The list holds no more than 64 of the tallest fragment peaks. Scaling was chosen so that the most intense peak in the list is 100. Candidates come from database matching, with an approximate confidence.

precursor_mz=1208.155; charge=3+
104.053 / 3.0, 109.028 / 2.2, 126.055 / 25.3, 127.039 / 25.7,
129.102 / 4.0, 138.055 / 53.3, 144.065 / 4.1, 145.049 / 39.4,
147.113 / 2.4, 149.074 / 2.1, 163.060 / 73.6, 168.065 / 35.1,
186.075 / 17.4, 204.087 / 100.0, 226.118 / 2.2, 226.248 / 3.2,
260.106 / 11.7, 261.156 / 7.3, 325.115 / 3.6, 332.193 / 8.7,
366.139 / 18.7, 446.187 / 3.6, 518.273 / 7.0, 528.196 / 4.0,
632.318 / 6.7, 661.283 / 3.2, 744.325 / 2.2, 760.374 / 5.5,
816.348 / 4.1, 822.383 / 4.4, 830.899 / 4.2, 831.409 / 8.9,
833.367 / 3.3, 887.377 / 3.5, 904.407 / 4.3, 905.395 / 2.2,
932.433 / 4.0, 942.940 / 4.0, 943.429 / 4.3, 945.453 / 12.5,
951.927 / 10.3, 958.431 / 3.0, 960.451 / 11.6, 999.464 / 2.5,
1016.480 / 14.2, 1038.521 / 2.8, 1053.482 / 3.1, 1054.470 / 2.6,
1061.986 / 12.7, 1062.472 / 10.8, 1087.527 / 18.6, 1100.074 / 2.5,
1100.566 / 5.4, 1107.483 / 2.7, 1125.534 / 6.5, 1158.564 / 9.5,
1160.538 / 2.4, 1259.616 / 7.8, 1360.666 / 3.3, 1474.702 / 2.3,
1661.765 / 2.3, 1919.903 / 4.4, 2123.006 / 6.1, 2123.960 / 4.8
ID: MQWN(+1702.58)TTAAANAQNWANK [0.90]
Chemical formula: C146H228N28O76S | Share of listed intensity explained: 63% | Cleavages seen: 15 of 16 | Observed mass: 3621.443 Da | Stretches of unproven order: M1-Q2
Ion assignments: 147.113 y1 | 261.156 y2 | 332.193 y3 | 518.273 y4 | 632.318 y5 | 760.374 y6 | 831.409 y7 | 945.453 y8 | 1016.480 y9 | 1087.527 y10 | 1158.564 y11 | 1259.616 y12 | 1360.666 y13 | 1474.702 y14 | 830.899 y15²⁺ | 260.106 b2 | 446.187 b3 | 661.283 b5 | 833.367 b7 | 904.407 b8 | 129.102 y1-H2O | 999.464 y9-NH3 | 822.383 y15-NH3²⁺ | 744.325 b6-H2O | 816.348 b7-NH3 | 887.377 b8-NH3 | 138.055 oxonium HexNAc fragment | 144.065 oxonium HexNAc fragment | 168.065 oxonium HexNAc-2H2O | 186.075 oxonium HexNAc-H2O | 204.087 oxonium HexNAc | 366.139 oxonium HexHexNAc | 528.196 oxonium Hex2HexNAc | 960.451 Y0²⁺ | 1061.986 Y1²⁺ | 1919.903 Y0 | 104.053 Imm-M

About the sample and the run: Enzyme used for proteolysis: trypsin. Measured on Orbitrap Exploris 480.